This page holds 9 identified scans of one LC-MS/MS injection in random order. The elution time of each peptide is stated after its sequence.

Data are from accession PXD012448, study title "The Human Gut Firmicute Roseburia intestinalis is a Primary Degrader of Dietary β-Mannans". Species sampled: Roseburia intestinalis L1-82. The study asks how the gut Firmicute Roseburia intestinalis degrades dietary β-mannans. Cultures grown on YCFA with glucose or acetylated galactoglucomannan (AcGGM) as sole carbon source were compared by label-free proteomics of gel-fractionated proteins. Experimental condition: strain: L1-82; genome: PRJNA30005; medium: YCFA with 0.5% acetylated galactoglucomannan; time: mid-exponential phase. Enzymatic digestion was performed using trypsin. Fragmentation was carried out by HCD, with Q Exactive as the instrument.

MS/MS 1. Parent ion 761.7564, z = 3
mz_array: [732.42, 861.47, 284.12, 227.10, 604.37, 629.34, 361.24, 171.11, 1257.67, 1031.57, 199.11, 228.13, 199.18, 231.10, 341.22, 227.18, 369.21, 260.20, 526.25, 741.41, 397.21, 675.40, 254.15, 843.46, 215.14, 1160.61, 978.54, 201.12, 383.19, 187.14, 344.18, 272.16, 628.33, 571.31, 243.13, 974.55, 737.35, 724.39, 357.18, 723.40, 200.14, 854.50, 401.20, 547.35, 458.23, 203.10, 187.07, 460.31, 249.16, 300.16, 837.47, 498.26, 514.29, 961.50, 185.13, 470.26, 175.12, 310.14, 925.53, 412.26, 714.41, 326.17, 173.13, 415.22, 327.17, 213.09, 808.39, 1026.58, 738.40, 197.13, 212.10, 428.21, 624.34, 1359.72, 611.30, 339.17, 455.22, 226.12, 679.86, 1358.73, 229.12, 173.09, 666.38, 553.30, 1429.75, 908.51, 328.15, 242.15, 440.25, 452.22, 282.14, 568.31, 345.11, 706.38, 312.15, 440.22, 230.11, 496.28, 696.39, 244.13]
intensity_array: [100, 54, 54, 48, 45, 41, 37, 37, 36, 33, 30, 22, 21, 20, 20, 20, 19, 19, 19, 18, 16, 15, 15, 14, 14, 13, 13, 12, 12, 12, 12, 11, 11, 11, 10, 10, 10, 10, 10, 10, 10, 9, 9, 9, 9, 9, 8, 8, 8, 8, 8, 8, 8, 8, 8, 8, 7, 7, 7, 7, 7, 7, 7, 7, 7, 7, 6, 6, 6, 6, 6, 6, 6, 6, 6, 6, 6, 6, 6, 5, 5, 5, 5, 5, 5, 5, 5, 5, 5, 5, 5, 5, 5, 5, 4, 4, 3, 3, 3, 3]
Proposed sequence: AVTELNLLATPEGLEGAGSVTLK
Match confidence: 0.99
Assignments: 171.11 is b2, 173.09 is AT internal, 173.13 is VT-CO internal, 185.13 is LA internal, 187.07 is EG internal, 187.14 is TL-CO internal, 197.13 is TL-H2O internal, 199.11 is TP internal, 199.18 is LL-CO internal, 200.14 is LN-CO internal, 201.12 is VT internal, 203.10 is TE-CO internal, 213.09 is TE-H2O internal, 215.14 is TL internal, 226.12 is GSV-H2O internal, 227.10 is PE internal, 227.18 is LL internal, 228.13 is LN internal, 231.10 is TE internal, 243.13 is EL internal, 244.13 is GSV internal, 254.15 is b3-H2O, 260.20 is y2, 272.16 is b3, 282.14 is EGL-H2O internal, 284.12 is PEG internal, 300.16 is EGL internal, 310.14 is TPE-H2O internal, 326.17 is TEL-H2O internal, 328.15 is TPE internal, 339.17 is ELN-H2O internal, 341.22 is LNL internal, 344.18 is TEL internal, 357.18 is ELN internal, 361.24 is y3, 383.19 is b4-H2O, 397.21 is PEGL internal, 401.20 is b4, 412.26 is NLLA internal, 458.23 is TELN internal, 460.31 is y4, 470.26 is ELNL internal, 496.28 is b5-H2O, 514.29 is b5, 526.25 is PEGLE internal, 547.35 is y5, 604.37 is y6, 611.30 is b6-NH3, 628.33 is b6, 629.34 is y13++, 675.40 is y7, 679.86 is y14++, 706.38 is y15-H2O++, 714.41 is y8-H2O, 723.40 is b7-H2O, 724.39 is b7-NH3, 732.42 is y8, 741.41 is b7, 837.47 is b8-NH3, 843.46 is y9-H2O, 854.50 is b8, 861.47 is y9, 908.51 is b9-NH3, 925.53 is b9, 974.55 is y10, 1026.58 is b10, 1031.57 is y11, 1160.61 is y12, 1257.67 is y13, 1358.73 is y14, 1359.72 is y14 isotope, 1429.75 is y15
Recorded at 52.6 min

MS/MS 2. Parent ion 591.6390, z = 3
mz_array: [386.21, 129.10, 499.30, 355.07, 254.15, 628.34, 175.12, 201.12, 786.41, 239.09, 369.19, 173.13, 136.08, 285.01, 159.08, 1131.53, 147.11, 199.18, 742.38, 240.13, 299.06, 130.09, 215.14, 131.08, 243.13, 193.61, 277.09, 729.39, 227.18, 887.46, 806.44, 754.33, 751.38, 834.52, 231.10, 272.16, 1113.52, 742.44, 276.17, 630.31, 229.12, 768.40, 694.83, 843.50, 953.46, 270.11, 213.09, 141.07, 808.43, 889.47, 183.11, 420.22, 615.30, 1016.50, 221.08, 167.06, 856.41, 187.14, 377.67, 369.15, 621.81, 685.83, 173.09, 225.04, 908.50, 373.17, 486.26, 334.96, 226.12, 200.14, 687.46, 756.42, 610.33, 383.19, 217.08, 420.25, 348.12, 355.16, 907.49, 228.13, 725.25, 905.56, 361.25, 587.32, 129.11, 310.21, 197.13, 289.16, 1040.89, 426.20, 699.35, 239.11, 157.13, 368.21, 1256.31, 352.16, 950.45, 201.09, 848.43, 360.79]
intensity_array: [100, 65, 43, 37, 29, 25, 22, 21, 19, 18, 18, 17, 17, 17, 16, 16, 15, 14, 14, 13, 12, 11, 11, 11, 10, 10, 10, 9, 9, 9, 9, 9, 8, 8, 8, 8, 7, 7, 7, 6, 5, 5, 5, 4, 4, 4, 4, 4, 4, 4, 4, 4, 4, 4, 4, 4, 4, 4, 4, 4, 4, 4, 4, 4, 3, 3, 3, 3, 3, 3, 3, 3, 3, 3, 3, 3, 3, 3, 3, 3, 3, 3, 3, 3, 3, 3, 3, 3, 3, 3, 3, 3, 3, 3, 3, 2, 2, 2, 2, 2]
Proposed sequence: ASILEKDETGTELPNR
Match confidence: 0.99
Assignments: 131.08 is a2, 141.07 is b2-H2O, 159.08 is b2, 173.13 is SI-CO internal, 175.12 is y1, 183.11 is SI-H2O internal, 193.61 is y3++, 199.18 is IL-CO internal, 201.12 is SI internal, 213.09 is ET-H2O internal, 215.14 is LE-CO internal, 227.18 is IL internal, 231.10 is ET internal, 243.13 is LE internal, 254.15 is b3-H2O, 272.16 is b3, 289.16 is y2, 355.16 is EKD-H2O internal, 368.21 is y3-H2O, 369.19 is y3-NH3, 373.17 is EKD internal, 386.21 is y3, 486.26 is LEKD internal, 499.30 is y4, 610.33 is y5-H2O, 628.34 is y5, 630.31 is y11++, 694.83 is y12++, 729.39 is y6, 742.38 is y13-H2O++, 751.38 is y13++, 768.40 is y7-H2O, 786.41 is y7, 887.46 is y8, 1016.50 is y9, 1113.52 is y10-H2O, 1131.53 is y10
Recorded at 19.4 min

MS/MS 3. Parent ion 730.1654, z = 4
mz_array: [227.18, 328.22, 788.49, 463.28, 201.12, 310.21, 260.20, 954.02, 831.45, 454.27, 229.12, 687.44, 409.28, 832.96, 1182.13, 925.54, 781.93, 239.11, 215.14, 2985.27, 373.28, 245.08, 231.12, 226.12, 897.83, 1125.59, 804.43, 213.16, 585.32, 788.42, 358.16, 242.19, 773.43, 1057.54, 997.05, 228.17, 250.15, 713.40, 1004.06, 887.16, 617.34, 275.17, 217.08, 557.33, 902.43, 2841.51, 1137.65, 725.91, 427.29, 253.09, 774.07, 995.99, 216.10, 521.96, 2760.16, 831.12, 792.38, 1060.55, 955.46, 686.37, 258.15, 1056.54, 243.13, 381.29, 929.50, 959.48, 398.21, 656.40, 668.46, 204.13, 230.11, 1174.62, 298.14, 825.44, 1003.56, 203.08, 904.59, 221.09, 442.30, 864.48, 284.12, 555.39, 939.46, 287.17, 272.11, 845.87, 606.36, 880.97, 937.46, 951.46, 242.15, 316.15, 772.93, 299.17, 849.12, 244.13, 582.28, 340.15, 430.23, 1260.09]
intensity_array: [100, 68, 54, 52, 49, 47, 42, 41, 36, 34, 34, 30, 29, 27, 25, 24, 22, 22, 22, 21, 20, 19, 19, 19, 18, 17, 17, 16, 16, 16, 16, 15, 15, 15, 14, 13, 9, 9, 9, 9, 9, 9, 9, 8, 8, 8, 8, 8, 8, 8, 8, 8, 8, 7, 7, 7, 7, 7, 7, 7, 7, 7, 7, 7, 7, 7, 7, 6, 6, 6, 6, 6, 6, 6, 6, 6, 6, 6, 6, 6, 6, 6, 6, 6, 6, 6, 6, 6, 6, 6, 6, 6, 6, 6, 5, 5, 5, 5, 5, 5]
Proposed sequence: LITVKLDEVGSVTHDVTGKHTGASVLLK
Match confidence: 0.99
Assignments: 201.12 is TV internal, 213.16 is VL internal, 215.14 is IT internal, 216.10 is GAS internal, 217.08 is DE-CO internal, 226.12 is VGS-H2O internal, 227.18 is b2, 228.17 is VK internal, 229.12 is LD internal, 230.11 is TGA internal, 239.11 is TH internal, 242.19 is y2-H2O, 244.13 is VGS internal, 245.08 is DE internal, 253.09 is HD internal, 258.15 is VTG internal, 260.20 is y2, 287.17 is TGK internal, 298.14 is DVT-H2O internal, 310.21 is b3-H2O, 316.15 is DVT internal, 328.22 is b3, 340.15 is LDE-H2O internal, 358.16 is LDE internal, 373.28 is y3, 409.28 is b4-H2O, 427.29 is b4, 442.30 is ITVK internal, 454.27 is y9-H2O++, 463.28 is y9++, 555.39 is b5, 606.36 is y12++, 617.34 is y18+++, 668.46 is b6, 687.44 is y7, 713.40 is y14++, 725.91 is precursor-NH3++++, 772.93 is y15-H2O++, 773.43 is y15-NH3++, 781.93 is y15++, 788.42 is y23+++, 788.49 is y8, 804.43 is b15++, 831.12 is y24+++, 849.12 is b25+++, 897.83 is y26+++, 925.54 is y9, 954.02 is y19++, 997.05 is b19++, 1003.56 is y20++, 1004.06 is y20++ isotope, 1125.59 is y22++, 1137.65 is b11-H2O, 1182.13 is y23++
Recorded at 31.2 min

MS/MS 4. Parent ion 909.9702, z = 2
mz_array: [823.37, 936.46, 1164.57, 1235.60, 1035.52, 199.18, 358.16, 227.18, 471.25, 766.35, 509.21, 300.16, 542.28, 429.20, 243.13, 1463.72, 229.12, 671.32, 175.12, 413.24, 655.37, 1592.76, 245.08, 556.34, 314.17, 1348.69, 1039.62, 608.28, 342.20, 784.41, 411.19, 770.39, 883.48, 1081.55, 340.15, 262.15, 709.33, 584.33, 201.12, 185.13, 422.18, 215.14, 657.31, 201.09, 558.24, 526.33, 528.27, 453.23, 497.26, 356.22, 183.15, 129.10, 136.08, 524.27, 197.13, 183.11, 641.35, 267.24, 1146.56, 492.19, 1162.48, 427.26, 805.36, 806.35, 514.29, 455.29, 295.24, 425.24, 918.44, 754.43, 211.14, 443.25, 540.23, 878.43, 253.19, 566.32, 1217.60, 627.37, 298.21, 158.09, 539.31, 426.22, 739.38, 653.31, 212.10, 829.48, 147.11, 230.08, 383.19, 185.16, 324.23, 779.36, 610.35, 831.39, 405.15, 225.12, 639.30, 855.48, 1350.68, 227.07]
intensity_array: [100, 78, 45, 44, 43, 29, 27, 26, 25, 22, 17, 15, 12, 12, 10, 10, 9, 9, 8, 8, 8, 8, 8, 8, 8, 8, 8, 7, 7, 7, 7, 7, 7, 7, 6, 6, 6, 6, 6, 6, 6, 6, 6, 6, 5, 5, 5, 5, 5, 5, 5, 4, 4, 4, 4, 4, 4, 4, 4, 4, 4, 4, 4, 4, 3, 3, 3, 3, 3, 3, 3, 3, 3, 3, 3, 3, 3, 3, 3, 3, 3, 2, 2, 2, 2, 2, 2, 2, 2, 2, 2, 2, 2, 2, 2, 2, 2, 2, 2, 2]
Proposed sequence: LLEDLAEVLGGTVSC(cam)SR
Match confidence: 0.99
Assignments: 158.09 is y1-NH3, 175.12 is y1, 183.11 is TV-H2O internal, 185.13 is LA internal, 199.18 is a2, 201.09 is AE internal, 201.12 is TV internal, 215.14 is LE-CO internal, 225.12 is LE-H2O internal, 227.07 is ED-H2O internal, 227.18 is b2, 229.12 is DL internal, 243.13 is LE internal, 245.08 is ED internal, 262.15 is y2, 300.16 is DLA internal, 314.17 is LAE internal, 340.15 is LED-H2O internal, 342.20 is EVL internal, 356.22 is b3, 358.16 is LED internal, 405.15 is y3-NH3, 413.24 is LAEV internal, 422.18 is y3, 429.20 is EDLA internal, 443.25 is a4, 453.23 is b4-H2O, 471.25 is b4, 492.19 is y4-NH3, 509.21 is y4, 556.34 is a5, 566.32 is b5-H2O, 584.33 is b5, 608.28 is y5, 627.37 is a6, 655.37 is b6, 709.33 is y6, 766.35 is y7, 784.41 is b7, 805.36 is y8-H2O, 823.37 is y8, 855.48 is a8, 883.48 is b8, 918.44 is y9-H2O, 936.46 is y9, 1035.52 is y10, 1146.56 is y11-H2O, 1164.57 is y11, 1217.60 is y12-H2O, 1235.60 is y12, 1348.69 is y13, 1463.72 is y14, 1592.76 is y15
Recorded at 57.4 min

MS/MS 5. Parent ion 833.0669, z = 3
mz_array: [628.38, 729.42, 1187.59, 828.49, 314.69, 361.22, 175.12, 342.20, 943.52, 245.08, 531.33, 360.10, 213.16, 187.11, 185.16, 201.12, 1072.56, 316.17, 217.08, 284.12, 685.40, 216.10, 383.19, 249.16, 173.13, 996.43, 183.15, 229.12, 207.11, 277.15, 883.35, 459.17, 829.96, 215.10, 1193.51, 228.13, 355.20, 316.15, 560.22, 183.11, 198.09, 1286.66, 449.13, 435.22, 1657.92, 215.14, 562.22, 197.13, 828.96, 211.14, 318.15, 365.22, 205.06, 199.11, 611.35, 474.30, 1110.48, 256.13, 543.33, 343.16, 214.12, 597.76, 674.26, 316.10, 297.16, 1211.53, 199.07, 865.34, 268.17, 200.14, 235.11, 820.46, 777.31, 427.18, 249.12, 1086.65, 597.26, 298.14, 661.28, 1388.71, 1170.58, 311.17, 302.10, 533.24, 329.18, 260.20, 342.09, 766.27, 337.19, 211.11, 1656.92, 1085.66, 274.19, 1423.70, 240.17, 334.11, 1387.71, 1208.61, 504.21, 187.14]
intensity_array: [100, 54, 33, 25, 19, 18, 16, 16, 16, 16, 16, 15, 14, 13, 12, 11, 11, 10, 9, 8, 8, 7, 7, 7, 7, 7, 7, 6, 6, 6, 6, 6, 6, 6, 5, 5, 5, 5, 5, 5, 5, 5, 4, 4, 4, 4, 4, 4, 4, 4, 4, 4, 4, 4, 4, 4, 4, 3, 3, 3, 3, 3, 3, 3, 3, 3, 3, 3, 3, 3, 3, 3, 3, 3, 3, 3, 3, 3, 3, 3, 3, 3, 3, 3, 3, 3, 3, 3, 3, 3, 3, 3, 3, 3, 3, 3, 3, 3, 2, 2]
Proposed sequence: VSFTDEGM(ox)INTVDEDVTPGISVR
Match confidence: 0.99
Assignments: 173.13 is TV-CO internal, 175.12 is y1, 183.11 is TV-H2O internal, 187.11 is b2, 198.09 is NT-H2O internal, 199.07 is TD-H2O internal, 199.11 is TP internal, 200.14 is IN-CO internal, 201.12 is TV internal, 205.06 is GM(ox) internal, 207.11 is SF-CO internal, 215.10 is VD internal, 216.10 is NT internal, 217.08 is TD internal, 228.13 is IN internal, 235.11 is SF internal, 245.08 is DE internal, 249.12 is FT internal, 256.13 is TPG internal, 268.17 is PGI internal, 274.19 is y2, 298.14 is TVD-H2O internal, 302.10 is DEG internal, 311.17 is INT-H2O internal, 314.69 is y6++, 316.10 is EGM(ox)-H2O internal, 316.15 is TVD internal, 316.17 is b3-H2O, 318.15 is GM(ox)I internal, 329.18 is INT internal, 334.11 is EGM(ox) internal, 342.09 is DED-H2O internal, 355.20 is VTPG internal, 360.10 is DED internal, 361.22 is y3, 365.22 is y7++, 435.22 is b4, 449.13 is DEGM(ox) internal, 459.17 is VDED internal, 474.30 is y4, 531.33 is y5, 611.35 is y6-NH3, 628.38 is y6, 661.28 is b6-H2O, 729.42 is y7, 828.49 is y8, 865.34 is b8-H2O, 883.35 is b8, 943.52 is y9, 996.43 is b9, 1072.56 is y10, 1110.48 is b10, 1187.59 is y11, 1193.51 is b11-H2O, 1211.53 is b11, 1286.66 is y12, 1387.71 is y13, 1388.71 is y13 isotope
Recorded at 42.4 min

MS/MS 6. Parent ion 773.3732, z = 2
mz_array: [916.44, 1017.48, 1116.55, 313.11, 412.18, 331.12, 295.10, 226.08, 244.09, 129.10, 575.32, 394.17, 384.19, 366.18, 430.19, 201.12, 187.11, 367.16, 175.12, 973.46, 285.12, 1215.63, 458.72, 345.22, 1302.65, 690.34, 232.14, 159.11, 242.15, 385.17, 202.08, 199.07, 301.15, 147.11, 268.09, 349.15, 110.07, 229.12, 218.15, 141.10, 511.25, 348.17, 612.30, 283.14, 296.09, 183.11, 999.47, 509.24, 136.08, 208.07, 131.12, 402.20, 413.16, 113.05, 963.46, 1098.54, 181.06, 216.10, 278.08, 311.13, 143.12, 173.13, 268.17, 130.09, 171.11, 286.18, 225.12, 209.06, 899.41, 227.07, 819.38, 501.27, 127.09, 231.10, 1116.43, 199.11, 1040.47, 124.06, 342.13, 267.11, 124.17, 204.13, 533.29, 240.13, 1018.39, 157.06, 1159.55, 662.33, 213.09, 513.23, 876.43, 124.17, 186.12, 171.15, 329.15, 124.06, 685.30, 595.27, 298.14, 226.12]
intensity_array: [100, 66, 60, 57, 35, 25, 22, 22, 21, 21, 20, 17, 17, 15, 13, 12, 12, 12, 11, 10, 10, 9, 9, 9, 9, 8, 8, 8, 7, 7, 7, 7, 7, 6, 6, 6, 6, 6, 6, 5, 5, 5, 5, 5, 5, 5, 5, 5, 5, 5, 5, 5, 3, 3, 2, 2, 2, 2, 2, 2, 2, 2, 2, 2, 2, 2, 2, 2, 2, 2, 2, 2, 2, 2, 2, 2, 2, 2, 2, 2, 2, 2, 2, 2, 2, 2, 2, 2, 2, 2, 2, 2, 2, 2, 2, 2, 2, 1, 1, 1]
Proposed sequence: ENSVVTPEDTEIGR
Match confidence: 0.99
Assignments: 143.12 is IG-CO internal, 159.11 is SV-CO internal, 171.11 is IG internal, 173.13 is VT-CO internal, 175.12 is y1, 183.11 is VT-H2O internal, 187.11 is SV internal, 199.11 is TP internal, 201.12 is VT internal, 202.08 is NS internal, 213.09 is TE-H2O internal, 216.10 is a2, 226.08 is b2-H2O, 227.07 is b2-NH3, 231.10 is TE internal, 232.14 is y2, 244.09 is b2, 268.17 is SVV-H2O internal, 283.14 is NSV-H2O internal, 286.18 is SVV internal, 301.15 is NSV internal, 313.11 is b3-H2O, 331.12 is b3, 342.13 is PED internal, 345.22 is y3, 402.20 is a4, 412.18 is b4-H2O, 413.16 is b4-NH3, 430.19 is b4, 458.72 is y8++, 509.24 is y9++, 511.25 is b5-H2O, 575.32 is y5, 612.30 is b6-H2O, 685.30 is PEDTEI internal, 690.34 is y6, 819.38 is y7, 899.41 is y8-NH3, 916.44 is y8, 999.47 is y9-H2O, 1017.48 is y9, 1098.54 is y10-H2O, 1116.55 is y10, 1215.63 is y11, 1302.65 is y12
Recorded at 21.8 min

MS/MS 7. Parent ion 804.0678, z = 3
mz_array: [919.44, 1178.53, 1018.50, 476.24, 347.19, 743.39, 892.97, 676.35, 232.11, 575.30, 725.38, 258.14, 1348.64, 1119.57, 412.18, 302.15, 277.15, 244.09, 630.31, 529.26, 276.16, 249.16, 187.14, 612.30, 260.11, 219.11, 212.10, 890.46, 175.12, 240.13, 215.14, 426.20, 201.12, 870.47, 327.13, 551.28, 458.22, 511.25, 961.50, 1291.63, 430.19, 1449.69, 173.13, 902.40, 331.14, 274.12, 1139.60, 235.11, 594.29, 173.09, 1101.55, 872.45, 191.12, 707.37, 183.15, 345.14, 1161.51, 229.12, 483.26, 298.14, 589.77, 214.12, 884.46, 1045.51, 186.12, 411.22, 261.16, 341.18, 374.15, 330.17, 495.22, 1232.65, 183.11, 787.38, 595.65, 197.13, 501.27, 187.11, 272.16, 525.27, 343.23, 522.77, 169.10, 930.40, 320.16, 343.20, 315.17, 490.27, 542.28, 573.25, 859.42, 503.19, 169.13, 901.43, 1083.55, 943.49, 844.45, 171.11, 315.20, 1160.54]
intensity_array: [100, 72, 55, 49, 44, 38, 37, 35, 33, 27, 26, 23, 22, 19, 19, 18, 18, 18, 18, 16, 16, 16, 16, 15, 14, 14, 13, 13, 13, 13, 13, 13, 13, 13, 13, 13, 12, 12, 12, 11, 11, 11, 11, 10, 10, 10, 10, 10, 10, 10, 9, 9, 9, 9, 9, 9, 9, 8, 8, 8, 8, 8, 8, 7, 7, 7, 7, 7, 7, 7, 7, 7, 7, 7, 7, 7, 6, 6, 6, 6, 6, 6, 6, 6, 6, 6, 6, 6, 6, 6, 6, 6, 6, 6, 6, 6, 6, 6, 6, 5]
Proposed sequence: EGKDVTIFATGLC(cam)VNETVEAEK
Match confidence: 0.99
Assignments: 171.11 is GL internal, 173.09 is AT internal, 173.13 is VT-CO internal, 183.11 is VT-H2O internal, 186.12 is GK internal, 187.14 is TI-CO internal, 191.12 is FA-CO internal, 197.13 is TI-H2O internal, 201.12 is VT internal, 214.12 is VN internal, 215.14 is TI internal, 219.11 is FA internal, 229.12 is VE internal, 232.11 is C(cam)V-CO internal, 244.09 is NE internal, 258.14 is y2-H2O, 260.11 is C(cam)V internal, 261.16 is IF internal, 272.16 is TGL internal, 274.12 is LC(cam) internal, 276.16 is y2, 298.14 is b3-NH3, 302.15 is FAT-H2O internal, 315.17 is b3, 320.16 is FAT internal, 327.13 is NET-H2O internal, 330.17 is y3-NH3, 331.14 is GLC(cam) internal, 343.20 is KDV internal, 345.14 is NET internal, 347.19 is y3, 374.15 is C(cam)VN internal, 412.18 is b4-H2O, 430.19 is b4, 458.22 is y4-H2O, 476.24 is y4, 501.27 is a5, 503.19 is C(cam)VNE internal, 511.25 is b5-H2O, 522.77 is b10-H2O++, 529.26 is b5, 551.28 is b11-H2O++, 575.30 is y5, 589.77 is y10++, 612.30 is b6-H2O, 630.31 is b6, 676.35 is y6, 725.38 is b7-H2O, 743.39 is b7, 787.38 is y7-H2O, 872.45 is b8-H2O, 890.46 is b8, 901.43 is y8-H2O, 902.40 is y8-NH3, 919.44 is y8, 943.49 is b9-H2O, 961.50 is b9, 1018.50 is y9, 1101.55 is b11-H2O, 1119.57 is b11, 1161.51 is y10-NH3, 1178.53 is y10, 1232.65 is b12, 1291.63 is y11, 1348.64 is y12, 1449.69 is y13
Recorded at 37.5 min

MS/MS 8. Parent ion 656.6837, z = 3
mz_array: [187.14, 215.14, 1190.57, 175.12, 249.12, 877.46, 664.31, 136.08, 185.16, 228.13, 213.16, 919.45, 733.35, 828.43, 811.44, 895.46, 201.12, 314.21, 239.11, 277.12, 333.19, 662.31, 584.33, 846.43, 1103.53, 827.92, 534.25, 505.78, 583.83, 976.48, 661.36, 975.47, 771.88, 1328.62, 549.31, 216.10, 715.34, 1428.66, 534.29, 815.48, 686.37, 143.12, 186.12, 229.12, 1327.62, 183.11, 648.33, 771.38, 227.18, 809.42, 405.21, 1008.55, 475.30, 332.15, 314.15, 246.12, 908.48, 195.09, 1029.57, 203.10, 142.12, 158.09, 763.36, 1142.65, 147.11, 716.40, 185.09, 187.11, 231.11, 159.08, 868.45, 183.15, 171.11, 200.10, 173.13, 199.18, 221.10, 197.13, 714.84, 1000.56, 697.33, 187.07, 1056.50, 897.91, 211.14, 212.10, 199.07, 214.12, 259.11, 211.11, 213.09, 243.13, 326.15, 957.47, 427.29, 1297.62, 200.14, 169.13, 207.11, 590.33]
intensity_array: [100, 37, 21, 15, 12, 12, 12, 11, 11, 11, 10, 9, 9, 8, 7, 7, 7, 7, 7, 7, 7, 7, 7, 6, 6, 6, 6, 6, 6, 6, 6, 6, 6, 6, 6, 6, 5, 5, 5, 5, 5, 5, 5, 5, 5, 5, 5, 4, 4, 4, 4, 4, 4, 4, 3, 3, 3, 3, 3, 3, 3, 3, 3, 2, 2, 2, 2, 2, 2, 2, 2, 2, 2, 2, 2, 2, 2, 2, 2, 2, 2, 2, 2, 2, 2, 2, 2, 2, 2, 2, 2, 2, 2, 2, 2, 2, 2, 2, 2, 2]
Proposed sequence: TIVLITHSQELAQETER
Match confidence: 0.99
Assignments: 158.09 is y1-NH3, 175.12 is y1, 185.16 is IV-CO internal, 187.14 is a2, 197.13 is b2-H2O, 199.18 is LI-CO internal, 200.10 is AQ internal, 213.16 is IV internal, 215.14 is b2, 216.10 is SQ internal, 221.10 is TH-H2O internal, 227.18 is LI internal, 239.11 is TH internal, 243.13 is EL internal, 314.21 is b3, 326.15 is THS internal, 405.21 is y3, 427.29 is b4, 534.25 is y4, 662.31 is y5, 664.31 is y11++, 714.84 is y12++, 715.34 is y6-H2O, 733.35 is y6, 771.38 is y13++, 771.88 is y13++ isotope, 827.92 is y14++, 828.43 is y7-H2O, 846.43 is y7, 868.45 is y15-H2O++, 877.46 is y15++, 957.47 is y8-H2O, 975.47 is y8, 976.48 is y8 isotope, 1103.53 is y9, 1190.57 is y10, 1327.62 is y11, 1328.62 is y11 isotope, 1428.66 is y12
Recorded at 26.9 min

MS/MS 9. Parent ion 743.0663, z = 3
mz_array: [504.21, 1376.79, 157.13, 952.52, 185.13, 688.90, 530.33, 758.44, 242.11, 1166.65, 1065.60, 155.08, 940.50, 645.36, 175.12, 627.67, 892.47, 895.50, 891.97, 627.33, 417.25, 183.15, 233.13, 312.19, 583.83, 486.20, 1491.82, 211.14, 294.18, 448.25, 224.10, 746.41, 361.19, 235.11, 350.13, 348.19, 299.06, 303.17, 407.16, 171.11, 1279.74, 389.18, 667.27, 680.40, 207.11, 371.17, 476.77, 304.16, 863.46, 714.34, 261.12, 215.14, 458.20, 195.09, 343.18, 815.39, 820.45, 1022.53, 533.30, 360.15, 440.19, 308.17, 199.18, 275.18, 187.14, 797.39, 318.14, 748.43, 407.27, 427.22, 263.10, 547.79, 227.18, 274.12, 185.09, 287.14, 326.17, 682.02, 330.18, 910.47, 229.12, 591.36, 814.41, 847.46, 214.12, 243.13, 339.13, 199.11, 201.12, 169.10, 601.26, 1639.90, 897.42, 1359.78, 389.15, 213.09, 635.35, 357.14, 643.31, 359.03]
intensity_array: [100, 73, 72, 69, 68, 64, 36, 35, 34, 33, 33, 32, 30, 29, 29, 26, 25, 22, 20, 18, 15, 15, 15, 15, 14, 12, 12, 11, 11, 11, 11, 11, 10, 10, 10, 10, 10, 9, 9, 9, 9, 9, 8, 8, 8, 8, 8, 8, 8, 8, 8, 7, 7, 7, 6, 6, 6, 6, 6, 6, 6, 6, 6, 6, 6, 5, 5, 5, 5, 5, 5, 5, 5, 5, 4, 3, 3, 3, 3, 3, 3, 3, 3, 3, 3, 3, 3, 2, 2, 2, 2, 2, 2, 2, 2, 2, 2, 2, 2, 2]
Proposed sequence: AIYPGSFDPLTLGHLDIIER
Match confidence: 0.99
Assignments: 155.08 is PG internal, 157.13 is a2, 171.11 is LG internal, 175.12 is y1, 183.15 is PL-CO internal, 185.09 is DP-CO internal, 185.13 is b2, 187.14 is LT-CO internal, 195.09 is GH internal, 199.18 is II-CO internal, 201.12 is LD-CO internal, 207.11 is SF-CO internal, 211.14 is PL internal, 213.09 is DP internal, 215.14 is LT internal, 224.10 is PGS-H2O internal, 227.18 is II internal, 229.12 is LD internal, 233.13 is YP-CO internal, 235.11 is SF internal, 242.11 is PGS internal, 243.13 is IE internal, 261.12 is YP internal, 263.10 is FD internal, 287.14 is y2-NH3, 294.18 is PLT-H2O internal, 304.16 is y2, 308.17 is LGH internal, 312.19 is PLT internal, 318.14 is YPG internal, 326.17 is DPL internal, 330.18 is b3-H2O, 348.19 is b3, 350.13 is SFD internal, 360.15 is FDP internal, 389.18 is PGSF internal, 407.16 is GSFD internal, 417.25 is y3, 427.22 is DPLT internal, 448.25 is y7++, 476.77 is y8++, 504.21 is PGSFD internal, 530.33 is y4, 533.30 is y9++, 583.83 is y10++, 601.26 is PGSFDP internal, 627.33 is y17+++, 627.67 is y17+++ isotope, 645.36 is y5, 688.90 is y12++, 746.41 is y13++, 758.44 is y6, 863.46 is y15++, 891.97 is y16++, 892.47 is y16++ isotope, 895.50 is y7, 940.50 is y17++, 952.52 is y8, 1065.60 is y9, 1166.65 is y10, 1279.74 is y11, 1376.79 is y12, 1491.82 is y13
Recorded at 54.8 min